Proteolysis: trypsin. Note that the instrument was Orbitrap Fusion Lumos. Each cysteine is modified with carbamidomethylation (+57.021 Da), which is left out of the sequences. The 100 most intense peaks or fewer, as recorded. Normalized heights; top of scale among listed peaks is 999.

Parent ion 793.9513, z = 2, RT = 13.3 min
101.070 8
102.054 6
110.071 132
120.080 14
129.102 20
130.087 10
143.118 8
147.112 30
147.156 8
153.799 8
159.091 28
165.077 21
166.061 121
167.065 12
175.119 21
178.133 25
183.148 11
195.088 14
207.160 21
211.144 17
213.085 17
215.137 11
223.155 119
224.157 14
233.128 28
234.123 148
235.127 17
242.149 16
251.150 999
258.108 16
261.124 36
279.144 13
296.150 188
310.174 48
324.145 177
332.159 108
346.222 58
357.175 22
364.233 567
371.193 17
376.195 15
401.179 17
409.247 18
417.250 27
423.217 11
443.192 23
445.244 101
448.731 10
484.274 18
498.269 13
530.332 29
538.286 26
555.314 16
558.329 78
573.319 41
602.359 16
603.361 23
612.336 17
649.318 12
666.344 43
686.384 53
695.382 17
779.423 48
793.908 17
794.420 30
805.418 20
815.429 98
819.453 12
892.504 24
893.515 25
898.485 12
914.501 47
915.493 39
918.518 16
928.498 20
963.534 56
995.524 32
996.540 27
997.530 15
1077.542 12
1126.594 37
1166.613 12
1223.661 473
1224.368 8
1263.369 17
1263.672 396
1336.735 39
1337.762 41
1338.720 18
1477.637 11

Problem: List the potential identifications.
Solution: LHLPYALLQEVYK [99%]

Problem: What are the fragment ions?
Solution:
- imm(Q), 101.070
- imm(E), 102.054
- imm(H), 110.071
- y1-H2O, 129.102
- y1-NH3, 130.087
- y1, 147.112
- LP-CO internal, 183.148
- LP internal, 211.144
- a2, 223.155
- a2 iso1, 224.157
- PY-CO internal, 233.128
- LQ internal, 242.149
- b2, 251.150
- QE internal, 258.108
- PY internal, 261.124
- y2, 310.174
- PYA internal, 332.159
- b3-H2O, 346.222
- QEV internal, 357.175
- b3, 364.233
- LQE internal, 371.193
- y3, 409.247
- LPYA internal, 445.244
- LLQE internal, 484.274
- y4, 538.286
- PYALL internal, 558.329
- y10^2+, 612.336
- y5-NH3, 649.318
- y5, 666.344
- PYALLQ internal, 686.384
- b6, 695.382
- y6, 779.423
- y7, 892.504
- y7 iso1, 893.515
- y8, 963.534
- y9, 1126.594
- y10, 1223.661
- y11, 1336.735

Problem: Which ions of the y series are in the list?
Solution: y1, y2, y3, y4, y5, y6, y7, y8, y9, y10 and y11.

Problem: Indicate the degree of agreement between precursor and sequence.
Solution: Referenced to the computed m/z of 793.9507, the error is +0.8 ppm.

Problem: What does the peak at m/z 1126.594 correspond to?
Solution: The peak at m/z 1126.594 is assigned to y9, which represents the last 9 residues (YALLQEVYK), charge 1+.